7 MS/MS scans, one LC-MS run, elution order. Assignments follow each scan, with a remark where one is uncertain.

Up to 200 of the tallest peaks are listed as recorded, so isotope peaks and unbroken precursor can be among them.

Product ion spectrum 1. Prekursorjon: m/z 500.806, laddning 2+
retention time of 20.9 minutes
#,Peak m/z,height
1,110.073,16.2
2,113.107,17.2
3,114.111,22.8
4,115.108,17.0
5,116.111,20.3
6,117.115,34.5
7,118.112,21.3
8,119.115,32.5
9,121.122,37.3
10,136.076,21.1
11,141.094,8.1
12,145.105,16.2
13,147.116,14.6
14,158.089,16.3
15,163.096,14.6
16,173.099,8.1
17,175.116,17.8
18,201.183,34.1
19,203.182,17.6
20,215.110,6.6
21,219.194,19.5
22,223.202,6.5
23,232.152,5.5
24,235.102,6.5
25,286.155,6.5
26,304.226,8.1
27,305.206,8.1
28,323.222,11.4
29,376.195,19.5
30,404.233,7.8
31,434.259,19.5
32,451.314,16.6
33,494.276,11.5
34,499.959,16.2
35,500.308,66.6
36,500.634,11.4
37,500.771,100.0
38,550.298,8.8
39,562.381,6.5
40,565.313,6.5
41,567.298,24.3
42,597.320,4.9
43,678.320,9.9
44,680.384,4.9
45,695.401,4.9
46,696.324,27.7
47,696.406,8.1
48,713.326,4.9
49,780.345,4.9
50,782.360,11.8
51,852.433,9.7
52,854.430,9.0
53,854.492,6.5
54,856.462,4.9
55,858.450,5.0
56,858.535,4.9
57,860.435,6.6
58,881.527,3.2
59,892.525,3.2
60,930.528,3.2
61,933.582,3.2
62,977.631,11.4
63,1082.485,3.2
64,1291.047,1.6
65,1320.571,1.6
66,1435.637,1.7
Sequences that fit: unknown
Neutral mass: 999.597 Da

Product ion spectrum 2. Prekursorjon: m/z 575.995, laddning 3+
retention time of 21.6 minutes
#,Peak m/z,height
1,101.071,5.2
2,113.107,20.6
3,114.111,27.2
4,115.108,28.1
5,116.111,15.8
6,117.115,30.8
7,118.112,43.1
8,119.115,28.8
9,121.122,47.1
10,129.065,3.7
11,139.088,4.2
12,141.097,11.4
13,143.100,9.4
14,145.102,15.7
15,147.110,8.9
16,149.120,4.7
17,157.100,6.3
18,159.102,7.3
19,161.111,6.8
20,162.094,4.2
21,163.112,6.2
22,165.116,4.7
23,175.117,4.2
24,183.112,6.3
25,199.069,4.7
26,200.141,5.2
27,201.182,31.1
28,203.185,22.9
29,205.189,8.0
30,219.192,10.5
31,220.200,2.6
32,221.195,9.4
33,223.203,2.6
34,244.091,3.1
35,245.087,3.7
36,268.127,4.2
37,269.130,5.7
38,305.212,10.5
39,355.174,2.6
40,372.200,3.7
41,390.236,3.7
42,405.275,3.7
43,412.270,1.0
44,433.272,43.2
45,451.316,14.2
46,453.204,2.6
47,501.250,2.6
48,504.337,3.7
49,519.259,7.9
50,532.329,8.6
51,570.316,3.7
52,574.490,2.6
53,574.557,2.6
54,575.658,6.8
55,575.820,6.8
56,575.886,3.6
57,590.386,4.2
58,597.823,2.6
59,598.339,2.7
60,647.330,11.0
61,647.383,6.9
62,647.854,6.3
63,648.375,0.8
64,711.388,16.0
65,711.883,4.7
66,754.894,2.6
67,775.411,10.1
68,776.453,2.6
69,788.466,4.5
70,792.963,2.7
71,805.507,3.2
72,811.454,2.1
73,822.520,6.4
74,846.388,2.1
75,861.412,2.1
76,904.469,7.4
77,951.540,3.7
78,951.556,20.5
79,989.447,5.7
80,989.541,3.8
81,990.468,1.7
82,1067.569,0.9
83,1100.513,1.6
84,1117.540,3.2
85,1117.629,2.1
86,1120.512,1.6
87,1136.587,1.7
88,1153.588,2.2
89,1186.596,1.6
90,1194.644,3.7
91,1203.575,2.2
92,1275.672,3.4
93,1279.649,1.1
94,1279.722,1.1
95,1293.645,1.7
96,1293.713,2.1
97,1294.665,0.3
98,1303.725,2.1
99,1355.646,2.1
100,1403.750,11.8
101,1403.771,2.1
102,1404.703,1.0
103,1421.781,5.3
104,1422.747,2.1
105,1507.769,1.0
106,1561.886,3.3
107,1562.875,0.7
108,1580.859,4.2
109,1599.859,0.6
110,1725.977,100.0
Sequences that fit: unassigned
Neutral mass: 1724.963 Da

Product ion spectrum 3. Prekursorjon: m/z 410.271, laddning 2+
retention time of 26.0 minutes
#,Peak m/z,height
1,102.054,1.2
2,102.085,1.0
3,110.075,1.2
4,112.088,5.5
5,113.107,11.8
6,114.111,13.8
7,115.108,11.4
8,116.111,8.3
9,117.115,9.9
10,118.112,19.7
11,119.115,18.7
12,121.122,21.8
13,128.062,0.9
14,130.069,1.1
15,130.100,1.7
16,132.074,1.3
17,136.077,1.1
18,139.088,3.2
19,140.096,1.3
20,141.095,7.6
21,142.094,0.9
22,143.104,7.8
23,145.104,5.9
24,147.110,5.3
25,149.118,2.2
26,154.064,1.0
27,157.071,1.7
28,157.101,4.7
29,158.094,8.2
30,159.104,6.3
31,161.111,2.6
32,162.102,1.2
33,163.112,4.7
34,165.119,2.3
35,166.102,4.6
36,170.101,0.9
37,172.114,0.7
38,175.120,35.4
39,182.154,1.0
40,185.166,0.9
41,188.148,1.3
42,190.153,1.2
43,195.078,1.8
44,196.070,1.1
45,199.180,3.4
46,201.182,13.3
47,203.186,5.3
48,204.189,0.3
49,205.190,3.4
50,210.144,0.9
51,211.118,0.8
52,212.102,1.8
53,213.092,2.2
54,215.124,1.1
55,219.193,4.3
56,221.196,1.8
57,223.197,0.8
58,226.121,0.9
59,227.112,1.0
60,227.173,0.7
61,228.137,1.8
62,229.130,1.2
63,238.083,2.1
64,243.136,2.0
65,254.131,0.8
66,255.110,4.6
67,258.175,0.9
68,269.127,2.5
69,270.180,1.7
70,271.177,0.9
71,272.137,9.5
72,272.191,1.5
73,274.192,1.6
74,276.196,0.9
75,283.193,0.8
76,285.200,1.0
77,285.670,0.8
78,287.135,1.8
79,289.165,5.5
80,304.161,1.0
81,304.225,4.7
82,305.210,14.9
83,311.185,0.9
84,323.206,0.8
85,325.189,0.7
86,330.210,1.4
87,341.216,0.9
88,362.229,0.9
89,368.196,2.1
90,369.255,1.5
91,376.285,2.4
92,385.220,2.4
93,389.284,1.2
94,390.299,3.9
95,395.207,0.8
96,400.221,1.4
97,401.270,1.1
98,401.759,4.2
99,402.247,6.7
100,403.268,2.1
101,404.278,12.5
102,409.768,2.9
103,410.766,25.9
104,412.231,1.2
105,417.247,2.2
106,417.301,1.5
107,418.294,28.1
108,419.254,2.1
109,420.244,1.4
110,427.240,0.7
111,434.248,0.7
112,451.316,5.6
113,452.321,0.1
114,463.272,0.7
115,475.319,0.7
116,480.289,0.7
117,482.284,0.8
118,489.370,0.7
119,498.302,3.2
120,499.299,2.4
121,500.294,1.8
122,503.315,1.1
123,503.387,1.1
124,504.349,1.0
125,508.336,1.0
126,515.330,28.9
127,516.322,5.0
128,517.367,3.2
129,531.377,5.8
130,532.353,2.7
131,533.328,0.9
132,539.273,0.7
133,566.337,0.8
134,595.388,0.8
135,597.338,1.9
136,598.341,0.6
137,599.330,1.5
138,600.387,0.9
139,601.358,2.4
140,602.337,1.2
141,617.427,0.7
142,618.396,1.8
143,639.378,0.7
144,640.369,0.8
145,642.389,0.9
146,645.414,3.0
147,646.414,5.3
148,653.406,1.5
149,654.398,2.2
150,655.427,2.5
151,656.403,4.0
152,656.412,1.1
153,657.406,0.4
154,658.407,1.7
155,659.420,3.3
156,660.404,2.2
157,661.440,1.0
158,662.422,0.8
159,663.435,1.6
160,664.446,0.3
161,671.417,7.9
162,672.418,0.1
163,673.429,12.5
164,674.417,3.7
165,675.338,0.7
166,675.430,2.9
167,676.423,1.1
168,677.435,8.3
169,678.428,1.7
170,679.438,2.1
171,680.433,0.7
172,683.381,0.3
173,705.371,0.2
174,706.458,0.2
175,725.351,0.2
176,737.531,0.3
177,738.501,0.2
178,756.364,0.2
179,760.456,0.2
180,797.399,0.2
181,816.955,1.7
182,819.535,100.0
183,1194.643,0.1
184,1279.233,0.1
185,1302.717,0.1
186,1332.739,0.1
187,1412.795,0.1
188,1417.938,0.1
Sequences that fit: no peptide assigned
Neutral mass: 818.527 Da

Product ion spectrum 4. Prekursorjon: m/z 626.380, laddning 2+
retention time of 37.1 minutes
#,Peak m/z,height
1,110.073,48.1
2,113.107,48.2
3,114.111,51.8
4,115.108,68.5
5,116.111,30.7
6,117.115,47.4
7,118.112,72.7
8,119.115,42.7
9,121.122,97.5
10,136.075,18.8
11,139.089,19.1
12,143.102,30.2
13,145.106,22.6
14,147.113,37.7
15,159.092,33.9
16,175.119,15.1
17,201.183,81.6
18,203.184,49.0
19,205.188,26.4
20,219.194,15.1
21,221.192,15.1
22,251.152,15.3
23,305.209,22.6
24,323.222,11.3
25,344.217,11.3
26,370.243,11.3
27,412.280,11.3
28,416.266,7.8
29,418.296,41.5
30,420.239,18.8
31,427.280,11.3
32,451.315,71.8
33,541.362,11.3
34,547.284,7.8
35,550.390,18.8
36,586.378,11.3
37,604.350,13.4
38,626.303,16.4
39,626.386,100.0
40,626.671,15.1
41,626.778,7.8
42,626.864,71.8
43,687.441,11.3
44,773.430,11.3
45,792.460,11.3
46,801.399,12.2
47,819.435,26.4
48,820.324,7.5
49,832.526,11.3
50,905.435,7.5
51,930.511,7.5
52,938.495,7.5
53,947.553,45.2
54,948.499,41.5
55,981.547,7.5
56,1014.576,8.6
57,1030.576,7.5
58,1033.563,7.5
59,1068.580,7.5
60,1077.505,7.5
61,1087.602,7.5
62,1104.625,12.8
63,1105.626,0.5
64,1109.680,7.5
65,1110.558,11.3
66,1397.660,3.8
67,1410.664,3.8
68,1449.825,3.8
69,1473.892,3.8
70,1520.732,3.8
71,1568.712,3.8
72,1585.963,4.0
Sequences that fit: no peptide assigned
Neutral mass: 1250.745 Da

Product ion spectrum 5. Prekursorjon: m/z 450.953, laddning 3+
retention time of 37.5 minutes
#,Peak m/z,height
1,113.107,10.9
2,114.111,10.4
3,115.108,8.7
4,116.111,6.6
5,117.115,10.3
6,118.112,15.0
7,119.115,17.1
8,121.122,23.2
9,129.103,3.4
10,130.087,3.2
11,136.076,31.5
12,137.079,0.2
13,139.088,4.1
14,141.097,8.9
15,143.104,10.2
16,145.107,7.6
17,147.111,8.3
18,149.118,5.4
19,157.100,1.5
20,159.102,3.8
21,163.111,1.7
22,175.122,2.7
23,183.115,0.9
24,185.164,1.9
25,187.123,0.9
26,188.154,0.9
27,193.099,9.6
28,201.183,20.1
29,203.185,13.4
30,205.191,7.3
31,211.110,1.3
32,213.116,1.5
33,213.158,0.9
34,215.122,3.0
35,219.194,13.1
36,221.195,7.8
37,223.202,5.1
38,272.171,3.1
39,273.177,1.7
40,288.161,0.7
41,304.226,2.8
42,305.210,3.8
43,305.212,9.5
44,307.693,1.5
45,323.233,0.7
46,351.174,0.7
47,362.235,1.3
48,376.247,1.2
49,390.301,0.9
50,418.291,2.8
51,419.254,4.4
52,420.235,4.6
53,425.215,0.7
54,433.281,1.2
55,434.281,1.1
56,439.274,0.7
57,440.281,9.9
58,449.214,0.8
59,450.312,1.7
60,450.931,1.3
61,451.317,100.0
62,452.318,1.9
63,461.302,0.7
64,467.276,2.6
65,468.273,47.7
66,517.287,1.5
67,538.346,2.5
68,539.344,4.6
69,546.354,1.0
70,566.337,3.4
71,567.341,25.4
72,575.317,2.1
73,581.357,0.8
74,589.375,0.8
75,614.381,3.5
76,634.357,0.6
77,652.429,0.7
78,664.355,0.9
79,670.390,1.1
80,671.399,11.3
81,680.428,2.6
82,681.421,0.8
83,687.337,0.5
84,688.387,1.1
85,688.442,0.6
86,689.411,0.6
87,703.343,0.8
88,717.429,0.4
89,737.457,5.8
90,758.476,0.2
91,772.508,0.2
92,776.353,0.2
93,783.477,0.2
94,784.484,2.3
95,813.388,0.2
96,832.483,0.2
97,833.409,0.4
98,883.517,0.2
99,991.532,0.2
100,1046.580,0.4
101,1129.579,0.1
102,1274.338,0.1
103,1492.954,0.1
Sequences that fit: unknown
Neutral mass: 1349.837 Da

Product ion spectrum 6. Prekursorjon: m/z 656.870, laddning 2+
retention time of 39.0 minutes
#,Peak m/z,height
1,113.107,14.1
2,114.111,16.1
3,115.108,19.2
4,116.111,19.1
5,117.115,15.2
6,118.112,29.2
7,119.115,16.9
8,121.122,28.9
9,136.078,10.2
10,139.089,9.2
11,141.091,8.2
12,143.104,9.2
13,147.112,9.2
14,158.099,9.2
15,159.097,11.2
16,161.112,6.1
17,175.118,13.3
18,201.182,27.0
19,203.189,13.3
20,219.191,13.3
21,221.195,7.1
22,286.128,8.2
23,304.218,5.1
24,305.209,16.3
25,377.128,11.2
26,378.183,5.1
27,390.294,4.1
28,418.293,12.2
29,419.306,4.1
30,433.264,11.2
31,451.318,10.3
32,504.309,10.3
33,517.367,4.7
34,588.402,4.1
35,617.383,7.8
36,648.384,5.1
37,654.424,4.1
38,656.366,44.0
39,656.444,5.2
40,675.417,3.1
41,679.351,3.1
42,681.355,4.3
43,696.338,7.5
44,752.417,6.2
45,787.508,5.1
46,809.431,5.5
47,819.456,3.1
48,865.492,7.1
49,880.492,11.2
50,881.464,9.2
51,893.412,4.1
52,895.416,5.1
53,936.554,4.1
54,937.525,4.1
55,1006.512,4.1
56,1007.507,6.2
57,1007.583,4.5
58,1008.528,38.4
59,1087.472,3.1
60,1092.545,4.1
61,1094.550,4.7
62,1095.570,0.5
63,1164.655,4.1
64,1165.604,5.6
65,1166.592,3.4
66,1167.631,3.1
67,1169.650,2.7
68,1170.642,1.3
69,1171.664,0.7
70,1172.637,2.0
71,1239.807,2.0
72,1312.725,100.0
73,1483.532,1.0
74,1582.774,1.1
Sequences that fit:
* [+304.2054]-QAIGLMGYR | about even
Neutral mass: 1311.725 Da
Peak annotations: [(113.107, "tag reporter"), (114.111, "tag reporter"), (115.108, "tag reporter"), (116.111, "tag reporter"), (117.115, "tag reporter"), (118.112, "tag reporter"), (119.115, "tag reporter"), (121.122, "tag reporter"), (136.078, "immonium Y"), (175.118, "y1"), (305.209, "intact tag"), (378.183, "y3-NH3"), (433.264, "b1"), (504.309, "b2"), (617.383, "b3"), (696.338, "y6"), (787.508, "b5"), (809.431, "y7"), (1312.725, "precursor")]

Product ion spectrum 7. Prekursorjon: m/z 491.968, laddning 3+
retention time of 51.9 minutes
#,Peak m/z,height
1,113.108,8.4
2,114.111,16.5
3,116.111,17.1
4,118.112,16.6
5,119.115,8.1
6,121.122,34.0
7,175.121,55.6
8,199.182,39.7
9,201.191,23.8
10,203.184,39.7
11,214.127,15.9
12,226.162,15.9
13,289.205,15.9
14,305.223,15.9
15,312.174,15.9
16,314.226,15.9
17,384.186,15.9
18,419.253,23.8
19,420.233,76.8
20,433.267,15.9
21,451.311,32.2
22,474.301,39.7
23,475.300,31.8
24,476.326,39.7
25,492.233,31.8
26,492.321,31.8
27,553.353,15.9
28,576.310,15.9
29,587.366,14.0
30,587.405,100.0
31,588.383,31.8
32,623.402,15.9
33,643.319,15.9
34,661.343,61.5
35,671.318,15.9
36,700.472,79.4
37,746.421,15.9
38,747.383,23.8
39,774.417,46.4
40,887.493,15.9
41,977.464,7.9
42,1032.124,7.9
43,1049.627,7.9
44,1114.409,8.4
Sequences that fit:
* [+304.2054]-DPSGLLISVIR | more likely than not
Neutral mass: 1472.882 Da
Peak annotations: [(113.108, "tag reporter"), (114.111, "tag reporter"), (116.111, "tag reporter"), (118.112, "tag reporter"), (119.115, "tag reporter"), (121.122, "tag reporter"), (175.121, "y1"), (420.233, "b1"), (474.301, "y4"), (661.343, "b4"), (700.472, "y6"), (774.417, "b5"), (887.493, "b6")]

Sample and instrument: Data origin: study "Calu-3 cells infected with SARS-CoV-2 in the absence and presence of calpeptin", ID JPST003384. Species of origin: Homo sapiens. The sample: strain: Calu-3; material: cells. Protein cleavage by trypsin. The instrument in this experiment was TripleTOF 5600.